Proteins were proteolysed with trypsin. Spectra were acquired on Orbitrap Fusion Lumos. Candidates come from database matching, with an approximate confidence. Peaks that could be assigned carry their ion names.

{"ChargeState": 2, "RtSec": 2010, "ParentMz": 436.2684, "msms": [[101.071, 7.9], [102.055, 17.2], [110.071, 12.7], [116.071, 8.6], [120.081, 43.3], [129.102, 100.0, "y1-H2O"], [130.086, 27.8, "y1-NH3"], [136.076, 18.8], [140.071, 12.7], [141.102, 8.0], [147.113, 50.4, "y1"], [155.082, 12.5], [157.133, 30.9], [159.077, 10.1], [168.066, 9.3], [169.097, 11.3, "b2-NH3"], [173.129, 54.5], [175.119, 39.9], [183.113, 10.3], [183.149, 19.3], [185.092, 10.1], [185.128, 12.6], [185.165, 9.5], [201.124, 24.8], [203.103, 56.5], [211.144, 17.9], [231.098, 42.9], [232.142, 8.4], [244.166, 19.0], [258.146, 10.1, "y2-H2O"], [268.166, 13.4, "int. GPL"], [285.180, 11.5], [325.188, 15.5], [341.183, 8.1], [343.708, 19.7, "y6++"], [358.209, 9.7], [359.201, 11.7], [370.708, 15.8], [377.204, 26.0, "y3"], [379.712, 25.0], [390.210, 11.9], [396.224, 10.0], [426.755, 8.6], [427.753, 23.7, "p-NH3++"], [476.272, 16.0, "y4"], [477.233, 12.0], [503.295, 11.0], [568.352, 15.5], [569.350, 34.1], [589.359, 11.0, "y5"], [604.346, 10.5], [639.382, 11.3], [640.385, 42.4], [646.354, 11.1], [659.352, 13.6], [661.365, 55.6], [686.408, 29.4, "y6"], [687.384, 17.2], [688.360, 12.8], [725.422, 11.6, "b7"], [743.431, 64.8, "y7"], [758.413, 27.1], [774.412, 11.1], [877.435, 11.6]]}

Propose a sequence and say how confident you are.
KGPLVTQ[Deamidated]K
Est. probability: 0.99